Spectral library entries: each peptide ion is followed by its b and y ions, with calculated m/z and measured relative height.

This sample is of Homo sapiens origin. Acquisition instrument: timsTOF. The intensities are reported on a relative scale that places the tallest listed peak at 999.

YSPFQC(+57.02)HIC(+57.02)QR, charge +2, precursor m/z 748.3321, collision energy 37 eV
348.155 = 463 b3+
463.208 = 141 y3+
576.292 = 684 y4+
623.282 = 999 b5+
713.351 = 369 y5+
783.313 = 543 b6+
873.382 = 563 y6+
1001.440 = 255 y7+

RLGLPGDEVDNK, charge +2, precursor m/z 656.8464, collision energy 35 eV
261.156 = 951 y2+
376.183 = 819 y3+
475.251 = 831 y4+
709.399 = 505 b7+
776.342 = 879 y7+
838.442 = 722 b8+
873.395 = 891 y8+
937.510 = 541 b9+
1052.537 = 999 b10+
1166.580 = 782 b11+

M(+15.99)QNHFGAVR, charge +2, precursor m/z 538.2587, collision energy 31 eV
345.224 = 496 y3+
390.144 = 633 b3+
402.246 = 993 y4+
527.203 = 699 b4+
549.314 = 999 y5+
674.271 = 895 b5+
686.373 = 483 y6+
731.293 = 333 b6+
800.416 = 320 y7+

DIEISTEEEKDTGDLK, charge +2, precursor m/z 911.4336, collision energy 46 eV
358.161 = 660 b3+
375.224 = 327 y3+
471.245 = 561 b4+
533.293 = 999 y5+
648.320 = 660 y6+
776.415 = 364 y7+
905.457 = 80 y8+
1034.500 = 271 y9+
1264.590 = 240 y11+
1351.622 = 111 y12+

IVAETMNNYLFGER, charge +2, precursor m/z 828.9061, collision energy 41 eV
213.160 = 565 b2+
284.197 = 288 b3+
361.183 = 919 y3+
413.239 = 575 b4+
508.251 = 994 y4+
514.287 = 227 b5+
621.336 = 999 y5+
645.328 = 519 b6+
759.371 = 217 b7+
784.399 = 530 y6+
873.413 = 368 b8+
898.442 = 671 y7+
1012.485 = 873 y8+
1036.477 = 207 b9+
1143.525 = 782 y9+
1244.573 = 545 y10+
1373.615 = 383 y11+
1444.653 = 298 y12+

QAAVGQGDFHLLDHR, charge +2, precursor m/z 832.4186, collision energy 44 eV
200.103 = 704 b2+
271.140 = 608 b3+
312.178 = 878 y2+
427.205 = 999 y3+
540.289 = 469 y4+
653.373 = 513 y5+
790.432 = 400 y6+
937.500 = 374 y7+
1052.527 = 78 y8+
1109.549 = 374 y9+
1124.548 = 426 b11+
1294.629 = 313 y11+

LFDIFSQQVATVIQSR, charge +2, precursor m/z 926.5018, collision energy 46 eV
261.160 = 186 b2+
262.151 = 274 y2+
376.187 = 931 b3+
390.210 = 514 y3+
489.271 = 417 b4+
503.294 = 778 y4+
602.362 = 175 y5+
636.339 = 131 b5+
703.410 = 480 y6+
723.371 = 124 b6+
774.447 = 999 y7+
851.430 = 247 b7+
873.515 = 659 y8+
979.488 = 198 b8+
1001.574 = 546 y9+
1078.557 = 99 b9+
1129.632 = 164 y10+
1149.594 = 17 b10+
1216.664 = 350 y11+
1250.642 = 42 b11+
1363.733 = 198 y12+
1476.817 = 82 y13+
1591.844 = 148 y14+

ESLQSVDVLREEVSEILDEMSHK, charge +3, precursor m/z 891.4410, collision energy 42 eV
284.172 = 459 y2+
330.166 = 604 b3+
371.204 = 556 y3+
458.225 = 999 b4+
486.745 = 854 y8++
502.244 = 201 y4+
545.257 = 669 b5+
631.287 = 266 y5+
644.325 = 242 b6+
693.349 = 306 b12++
746.314 = 604 y6+
759.352 = 419 b7+
773.359 = 72 y13++
786.399 = 628 b14++
851.409 = 854 y14++
859.398 = 338 y7+
972.482 = 467 y8+
1014.999 = 580 y17++
1064.533 = 758 y18++
1101.525 = 89 y9+
1108.049 = 701 y19++
1172.078 = 644 y20++
1188.557 = 644 y10+
1228.620 = 653 y21++

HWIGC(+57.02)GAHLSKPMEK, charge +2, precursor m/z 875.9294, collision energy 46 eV
324.146 = 718 b2+
437.230 = 608 b3+
494.251 = 400 b4+
504.249 = 999 y4+
654.282 = 936 b5+
719.376 = 327 y6+
782.340 = 263 b7+
832.460 = 427 y7+
969.519 = 472 y8+
1032.483 = 291 b9+
1247.610 = 472 b11+
1613.793 = 254 y14+

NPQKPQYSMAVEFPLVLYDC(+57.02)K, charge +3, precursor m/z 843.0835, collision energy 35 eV
307.143 = 71 y2+
340.162 = 724 b3+
422.170 = 684 y3+
472.235 = 590 b8++
504.265 = 503 y8++
537.755 = 779 b9++
573.274 = 755 b10++
585.234 = 409 y4+
622.808 = 677 b11++
687.330 = 795 b12++
698.318 = 150 y5+
760.864 = 621 b13++
856.431 = 79 b7+
865.932 = 621 b15++
915.466 = 999 b16++
1007.523 = 440 y8+
1074.504 = 322 b9+
1145.541 = 519 b10+

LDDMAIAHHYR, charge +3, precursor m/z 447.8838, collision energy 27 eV
344.145 = 577 b3+
434.233 = 999 y7++
475.241 = 546 y3+
546.223 = 515 b5+
612.300 = 556 y4+
683.337 = 721 y5+
796.421 = 577 y6+
867.458 = 917 y7+

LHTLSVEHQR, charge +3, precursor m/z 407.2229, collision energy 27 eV
303.178 = 410 y2+
352.198 = 323 b3+
378.193 = 391 y6++
434.735 = 620 y7++
440.236 = 999 y3+
465.282 = 323 b4+
552.314 = 515 b5+
553.789 = 534 y9++
569.279 = 652 y4+
668.347 = 540 y5+
755.379 = 614 y6+
868.464 = 279 y7+
969.511 = 434 y8+

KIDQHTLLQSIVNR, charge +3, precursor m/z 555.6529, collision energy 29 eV
357.213 = 339 b3+
388.230 = 999 y3+
475.277 = 447 b8++
485.272 = 174 b4+
501.314 = 52 y4+
539.306 = 426 b9++
582.822 = 365 b10++
588.346 = 539 y5+
590.844 = 96 y10++
622.331 = 96 b5+
639.364 = 360 b11++
654.873 = 265 y11++
716.405 = 239 y6+
723.378 = 261 b6+
829.489 = 109 y7+
836.462 = 213 b7+
942.573 = 204 y8+
1164.637 = 52 b10+

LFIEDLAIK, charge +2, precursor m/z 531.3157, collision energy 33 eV
260.197 = 60 y2+
261.160 = 476 b2+
331.234 = 417 y3+
374.244 = 172 b3+
444.318 = 450 y4+
503.286 = 516 b4+
559.345 = 556 y5+
688.388 = 212 y6+
801.472 = 999 y7+
948.540 = 212 y8+